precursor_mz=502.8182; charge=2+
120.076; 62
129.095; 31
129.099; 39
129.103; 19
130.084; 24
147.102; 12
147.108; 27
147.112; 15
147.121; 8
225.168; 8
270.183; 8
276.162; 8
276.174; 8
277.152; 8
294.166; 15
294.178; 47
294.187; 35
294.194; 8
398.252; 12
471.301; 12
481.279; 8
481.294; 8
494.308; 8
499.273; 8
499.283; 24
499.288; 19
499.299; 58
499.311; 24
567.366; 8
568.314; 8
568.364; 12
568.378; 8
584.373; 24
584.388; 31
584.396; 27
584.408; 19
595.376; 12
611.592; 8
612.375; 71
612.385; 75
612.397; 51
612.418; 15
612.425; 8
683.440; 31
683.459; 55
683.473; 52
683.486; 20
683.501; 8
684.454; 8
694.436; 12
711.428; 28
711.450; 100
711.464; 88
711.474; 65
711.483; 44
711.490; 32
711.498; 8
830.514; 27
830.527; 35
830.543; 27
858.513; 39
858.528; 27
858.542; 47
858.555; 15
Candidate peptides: {"RLQTLVFK": "98%"}
Modifications: none | Elemental formula: C47H81N13O11 | Theoretical neutral mass: 1003.6179 Da | Mass error: +4.0 ppm | Explained intensity: 34% | Bond coverage: 5 of 7 | Neutral mass: 1003.622 Da | Order not fixed by the main ion series: R1-Q3
Marked peaks:
- y1 +K, 147.112
- y2 +F, 294.178
- b3 +RLQ, 398.252
- b4 +T, 499.299
- b5 +L, 612.385
- b6 +V, 711.450
- b7 +F, 858.513
- y1-H2O, 129.103
- y1-NH3, 130.084
- y2-NH3, 277.152
- y7-H2O, 830.514
- b4-H2O, 481.294
- b6-NH3, 694.436
- a4, 471.301
- a5, 584.388
- a6, 683.459
- a7, 830.527
- parent-NH3(2+), 494.308

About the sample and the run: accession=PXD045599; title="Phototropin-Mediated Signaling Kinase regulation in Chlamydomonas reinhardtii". The sample material stems from Chlamydomonas reinhardtii. Peptides were produced with trypsin as the protease. Run on TripleTOF 5600.